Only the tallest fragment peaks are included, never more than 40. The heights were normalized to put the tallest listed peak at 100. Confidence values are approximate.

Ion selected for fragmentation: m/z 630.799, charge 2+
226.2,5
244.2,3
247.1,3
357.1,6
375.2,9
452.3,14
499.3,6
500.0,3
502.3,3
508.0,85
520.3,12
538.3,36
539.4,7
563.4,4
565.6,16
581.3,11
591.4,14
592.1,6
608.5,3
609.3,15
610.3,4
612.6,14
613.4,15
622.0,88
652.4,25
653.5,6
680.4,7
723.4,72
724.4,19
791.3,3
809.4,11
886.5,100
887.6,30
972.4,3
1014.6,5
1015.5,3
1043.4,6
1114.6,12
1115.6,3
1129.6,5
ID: MDKYAAEYAAK
Probability: 99%
Modified residues: none
Elemental formula: C56H85N13O18S
Monoisotopic mass: 1259.5856 Da
Matched intensity: 91%
Source protein: Small ribosomal subunit protein bS6 (rpsF, Q8A5S5)
Location: 93-103
Species: Bacteroides thetaiotaomicron
Precursor neutral mass: 1259.583 Da
Residues whose order the peaks leave open: none
Explained peaks: b(2) (247.1); b(3)-H2O (357.1); b(3) (375.2); y(4) (452.3); y(9)²⁺ (508.0); b(4)-H2O (520.3); b(4) (538.3); b(4) iso1 (539.4); y(5)-H2O (563.4); y(10)²⁺ (565.6); y(5) (581.3); b(5)-H2O (591.4); b(5) (609.3); b(5) iso1 (610.3); parent-H2O²⁺ (622.0); y(6) (652.4); y(6) iso1 (653.5); b(6) (680.4); y(7) (723.4); y(7) iso1 (724.4); b(7)-H2O (791.3); b(7) (809.4); y(8) (886.5); y(8) iso1 (887.6); b(8) (972.4); y(9) (1014.6); b(9) (1043.4); b(10) (1114.6); b(10) iso1 (1115.6); y(10) (1129.6)

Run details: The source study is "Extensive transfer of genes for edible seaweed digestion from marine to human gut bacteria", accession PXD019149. The analysed material came from Bacteroides thetaiotaomicron. Experimental condition: strain: 3731. Cleavage enzyme: trypsin. The instrument was LTQ Orbitrap Classic, and the fragmentation method was CID. The fragment scans are low resolution (about ±0.5 m/z).